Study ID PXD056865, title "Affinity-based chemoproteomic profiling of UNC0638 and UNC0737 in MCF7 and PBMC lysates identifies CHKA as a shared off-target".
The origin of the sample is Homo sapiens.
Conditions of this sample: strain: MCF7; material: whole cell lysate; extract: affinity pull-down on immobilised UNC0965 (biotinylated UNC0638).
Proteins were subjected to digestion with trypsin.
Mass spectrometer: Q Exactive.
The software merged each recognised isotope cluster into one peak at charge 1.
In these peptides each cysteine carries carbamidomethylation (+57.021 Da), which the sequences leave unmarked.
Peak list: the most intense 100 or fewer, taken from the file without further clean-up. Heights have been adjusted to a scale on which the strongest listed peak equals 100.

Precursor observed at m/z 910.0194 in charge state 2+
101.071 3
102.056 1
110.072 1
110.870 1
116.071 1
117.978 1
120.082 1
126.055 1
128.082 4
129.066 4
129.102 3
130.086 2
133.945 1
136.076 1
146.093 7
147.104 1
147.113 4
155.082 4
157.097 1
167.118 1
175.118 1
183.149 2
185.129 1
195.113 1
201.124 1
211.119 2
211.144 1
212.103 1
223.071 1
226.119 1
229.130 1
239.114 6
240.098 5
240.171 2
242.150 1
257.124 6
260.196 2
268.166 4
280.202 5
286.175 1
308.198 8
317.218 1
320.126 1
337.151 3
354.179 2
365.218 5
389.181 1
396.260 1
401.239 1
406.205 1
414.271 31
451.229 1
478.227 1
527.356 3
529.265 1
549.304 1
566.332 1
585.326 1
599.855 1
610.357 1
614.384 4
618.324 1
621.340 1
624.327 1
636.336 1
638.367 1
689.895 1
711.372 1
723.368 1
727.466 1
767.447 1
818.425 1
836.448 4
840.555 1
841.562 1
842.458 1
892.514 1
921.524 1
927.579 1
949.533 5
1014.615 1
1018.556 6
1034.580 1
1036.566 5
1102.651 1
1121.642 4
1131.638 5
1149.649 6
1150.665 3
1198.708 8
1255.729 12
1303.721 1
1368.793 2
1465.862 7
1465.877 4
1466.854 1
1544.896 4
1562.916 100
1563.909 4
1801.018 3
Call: QQPPLGPSSSLLSLPGLK (prob. 0.99)
PTMs: none
Theoretical neutral mass: 1818.0251 Da
Precursor error: -0.5 ppm
Explained intensity: 74%
Bonds covered: 15 of 17
Protein: TBC1 domain family member 10B (TBC1D10B, Q4KMP7)
Organism: Homo sapiens
Observed mass: 1818.024 Da
Ion assignments:
y1: 147.11
y2: 260.20
y3: 317.22
y4: 414.27
y5: 527.36
y6: 614.38
y7: 727.47
y8: 840.56
y9: 927.58
y10: 1014.62
y12: 1198.71
y12++: 599.86
y13: 1255.73
y14: 1368.79
y15: 1465.86
y16: 1562.92
b2: 257.12
b3: 354.18
b4: 451.23
b6: 621.34
y1-H2O: 129.10
y1-NH3: 130.09
y4-H2O: 396.26
y16-H2O: 1544.90
b2-H2O: 239.11
b2-NH3: 240.10
b3-NH3: 337.15
a1: 101.07
a2: 229.13
internal GP: 155.08
internal PP-CO: 167.12
internal PL-CO: 183.15
internal PP: 195.11
internal SL: 201.12
internal PL: 211.14
internal QP: 226.12
internal PLG: 268.17
internal PPL: 308.20
internal PPLG: 365.22
internal SSLL: 401.24
internal PPLGPS: 549.30
internal PSSSLL: 585.33
y15 M+1: 1466.85
y16 M+1: 1563.91